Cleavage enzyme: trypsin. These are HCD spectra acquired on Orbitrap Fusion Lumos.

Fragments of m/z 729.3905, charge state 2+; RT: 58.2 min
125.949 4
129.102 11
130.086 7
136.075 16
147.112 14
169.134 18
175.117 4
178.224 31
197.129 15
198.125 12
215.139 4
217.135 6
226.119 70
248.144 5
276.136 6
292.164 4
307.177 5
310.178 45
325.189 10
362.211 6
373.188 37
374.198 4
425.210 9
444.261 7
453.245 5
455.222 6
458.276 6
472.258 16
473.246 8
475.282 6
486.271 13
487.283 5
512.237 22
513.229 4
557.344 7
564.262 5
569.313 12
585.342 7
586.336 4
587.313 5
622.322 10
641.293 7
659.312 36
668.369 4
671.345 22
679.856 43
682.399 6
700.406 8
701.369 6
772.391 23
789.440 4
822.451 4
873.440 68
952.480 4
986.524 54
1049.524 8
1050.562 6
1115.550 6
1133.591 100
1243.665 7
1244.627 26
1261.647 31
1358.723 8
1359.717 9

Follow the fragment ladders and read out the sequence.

The precursor appears at m/z 729.3905 with charge 2+; its neutral mass is 1456.766 Da.

Beginning at water plus a proton (19.018), read the y ions from the C-terminus:
y1 147.112: +128.094 = K
y2 310.178: +163.066 = Y
y3 425.210: +115.032 = D
y4 512.237: +87.027 = S
y5 659.312: +147.075 = F
y6 772.391: +113.079 = L/I
y7 873.440: +101.049 = T
y8 986.524: +113.084 = L/I
y9 1133.591: +147.067 = F
y10 1261.647: +128.056 = Q
Gap from the last y ion to MH+: 196.13 = possibly P + V

b ladder from the N-terminus, baseline proton = 1.007:
b2 197.129: +196.122 = possibly P + V
b3 325.189: +128.060 = Q
b4 472.258: +147.069 = F
b5 585.342: +113.084 = L/I

These steps get as far as [196.122 Da]QFLTLFSDYK, leaving the gaps open. Any L could be I.

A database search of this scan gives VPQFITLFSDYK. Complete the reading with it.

The gap of 196.122 is VP, calculated 196.121.
Calculated mass 1456.760 Da; observed 1456.766 Da.

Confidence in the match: 99%
Interpreted peaks:
m/z 129.102: y(1)-H2O
m/z 130.086: y(1)-NH3
m/z 136.075: immonium Y
m/z 147.112: y(1)
m/z 169.134: a(2)
m/z 197.129: b(2)
m/z 198.125: PQ-CO internal
m/z 215.139: IT internal
m/z 226.119: PQ internal
m/z 276.136: QF internal
m/z 307.177: b(3)-H2O
m/z 310.178: y(2)
m/z 325.189: b(3)
m/z 362.211: FIT internal
m/z 373.188: PQF internal
m/z 425.210: y(3)
m/z 444.261: a(4)
m/z 472.258: b(4)
m/z 486.271: PQFI internal
m/z 512.237: y(4)
m/z 557.344: a(5)
m/z 585.342: b(5)
m/z 622.322: y(10)-H2O 2+
m/z 641.293: y(5)-H2O
m/z 659.312: y(5)
m/z 671.345: y(11)-NH3 2+
m/z 679.856: y(11) 2+
m/z 700.406: PQFITL internal
m/z 772.391: y(6)
m/z 873.440: y(7)
m/z 986.524: y(8)
m/z 1133.591: y(9)
m/z 1244.627: y(10)-NH3
m/z 1261.647: y(10)